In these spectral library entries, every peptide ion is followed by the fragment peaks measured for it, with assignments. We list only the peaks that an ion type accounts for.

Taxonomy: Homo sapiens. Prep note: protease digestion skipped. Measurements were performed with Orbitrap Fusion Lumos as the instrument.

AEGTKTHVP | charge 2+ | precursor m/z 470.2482
102.06   2 = immonium E; 110.07   6 = immonium H; 116.07   42 = y1+;
173.09   17 = a2+; 201.09   14 = b2+; 215.14   7 = y2+;
338.18   2 = internal THV; 466.28   5 = internal KTHV; 588.30   4 = b6+;
697.37   29 = a7+; 707.35   18 = b7-H2O+; 725.36   100 = b7+;
739.41   12 = y7+; 796.43   47 = a8+; 806.42   6 = b8-H2O+;
824.43   54 = b8+; 868.45   6 = y8+; 939.49   22 = precursor+
Match confidence: near certain, 99%